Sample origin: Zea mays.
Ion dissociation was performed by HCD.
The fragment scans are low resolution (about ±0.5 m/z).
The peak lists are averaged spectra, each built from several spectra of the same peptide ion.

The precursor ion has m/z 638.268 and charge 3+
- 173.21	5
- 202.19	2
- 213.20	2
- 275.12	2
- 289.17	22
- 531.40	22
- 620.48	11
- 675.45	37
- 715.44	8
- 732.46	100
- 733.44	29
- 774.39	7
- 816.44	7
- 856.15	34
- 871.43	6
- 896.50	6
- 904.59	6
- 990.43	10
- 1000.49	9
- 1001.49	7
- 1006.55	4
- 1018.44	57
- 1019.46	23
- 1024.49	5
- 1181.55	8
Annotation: y2+ +NR (289.17); y4+ +LE (531.40); y6+ +GS (675.45); y7+ +G (732.46); y9+ +EY (1024.49); y15++ (856.15); b7+ (774.39); b9+ +DE (1018.44); b10+ +Y (1181.55); y7-NH3+ (715.44); y9-H2O+ (1006.55); b8-H2O+ (871.43); b9-H2O+ (1000.49); a9+ (990.43); y7+ iso1 (733.44); b9+ iso1 (1019.46)
Proposed sequence: DSANDRDDEYGGSLENR
How sure: very high
Theoretical neutral mass: 1911.7831 Da; Cleavages seen: 8 of 16